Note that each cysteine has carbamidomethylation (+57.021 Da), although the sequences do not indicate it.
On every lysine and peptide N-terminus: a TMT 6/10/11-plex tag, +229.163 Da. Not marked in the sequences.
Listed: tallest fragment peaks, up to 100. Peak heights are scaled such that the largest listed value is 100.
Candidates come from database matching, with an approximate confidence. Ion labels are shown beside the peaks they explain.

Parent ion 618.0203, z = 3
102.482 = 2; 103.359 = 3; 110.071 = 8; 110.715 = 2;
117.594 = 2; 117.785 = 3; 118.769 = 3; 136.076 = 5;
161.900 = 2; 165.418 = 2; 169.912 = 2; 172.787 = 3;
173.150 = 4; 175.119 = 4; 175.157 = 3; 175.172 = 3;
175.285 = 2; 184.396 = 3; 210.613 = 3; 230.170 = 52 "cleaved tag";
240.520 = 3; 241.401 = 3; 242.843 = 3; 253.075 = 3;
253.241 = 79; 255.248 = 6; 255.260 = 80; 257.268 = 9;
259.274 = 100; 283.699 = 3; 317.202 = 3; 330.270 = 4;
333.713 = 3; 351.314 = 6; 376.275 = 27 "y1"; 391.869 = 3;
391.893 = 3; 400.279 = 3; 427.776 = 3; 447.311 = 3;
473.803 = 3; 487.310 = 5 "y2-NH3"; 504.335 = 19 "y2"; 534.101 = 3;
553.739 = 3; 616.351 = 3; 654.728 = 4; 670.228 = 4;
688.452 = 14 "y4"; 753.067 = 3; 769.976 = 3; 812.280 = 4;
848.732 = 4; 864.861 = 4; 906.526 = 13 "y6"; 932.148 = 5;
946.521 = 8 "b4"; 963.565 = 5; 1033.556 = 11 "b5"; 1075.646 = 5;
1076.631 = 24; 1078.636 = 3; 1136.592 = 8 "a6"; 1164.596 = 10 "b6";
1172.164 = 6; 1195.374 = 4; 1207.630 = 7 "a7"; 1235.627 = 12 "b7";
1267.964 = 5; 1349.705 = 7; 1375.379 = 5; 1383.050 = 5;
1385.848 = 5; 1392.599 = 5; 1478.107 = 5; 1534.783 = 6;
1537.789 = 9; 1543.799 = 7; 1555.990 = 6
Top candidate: KDEDSMAIQK (prob. 99%)
PTMs: only the fixed ones | Elemental formula: C71[13C]12H141N16[15N]3O25S | Calculated mass: 1851.0380 Da | Precursor error: +0.6 ppm | Share of listed intensity explained: 26% | Bond coverage: 6 of 9 | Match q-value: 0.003 | Protein: Coiled-coil domain-containing protein 39 (MGAL_10B087466, A0A8B6DXB5) | Species: Mytilus galloprovincialis | Precursor neutral mass: 1851.039 Da | Stretches of unproven order: K1-D4

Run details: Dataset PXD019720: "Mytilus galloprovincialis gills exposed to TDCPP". The sample material stems from Mytilus galloprovincialis. The peptides result from digestion with trypsin. The measurements were made on LTQ Orbitrap Elite.